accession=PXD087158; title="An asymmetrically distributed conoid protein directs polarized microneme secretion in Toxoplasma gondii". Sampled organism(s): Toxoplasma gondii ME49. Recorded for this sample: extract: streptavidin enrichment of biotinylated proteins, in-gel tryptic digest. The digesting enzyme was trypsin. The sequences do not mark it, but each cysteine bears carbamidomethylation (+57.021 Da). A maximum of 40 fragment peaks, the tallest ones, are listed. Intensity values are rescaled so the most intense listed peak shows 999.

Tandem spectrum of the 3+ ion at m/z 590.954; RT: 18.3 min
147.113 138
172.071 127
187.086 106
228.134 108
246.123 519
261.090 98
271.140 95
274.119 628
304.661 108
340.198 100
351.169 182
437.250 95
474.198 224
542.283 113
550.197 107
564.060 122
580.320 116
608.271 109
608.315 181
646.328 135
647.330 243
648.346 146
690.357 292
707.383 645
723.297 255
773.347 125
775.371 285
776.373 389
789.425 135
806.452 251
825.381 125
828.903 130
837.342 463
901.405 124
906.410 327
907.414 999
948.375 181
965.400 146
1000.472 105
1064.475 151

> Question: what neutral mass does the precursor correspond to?
Multiplying (m/z − 1.00728) by 3 gives a neutral mass of 1769.840 Da.

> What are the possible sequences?
#1 NGVSHLVVQNDQEGM(+15.99)K	99%

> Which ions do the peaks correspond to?
y1 (147.113); b2 (172.071); int. VQ (228.134); b3 (271.140); b6(2+) (304.661); y3 (351.169); int. VSHL (437.250); y8-H2O(2+) (474.198); a6 (580.320); y5 (608.271); b6 (608.315); b12(2+) (646.328); b7-NH3 (690.357); b7 (707.383); y6 (723.297); y7-CH4SO (773.347); b8-NH3 (789.425); b8 (806.452); y15(2+) (828.903); y7 (837.342); y8-CH4SO (901.405); y8-NH3 (948.375); y8 (965.400); y9-CH4SO (1000.472); y9 (1064.475)

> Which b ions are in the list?
b2, b3, b6, b7, b8 and b12.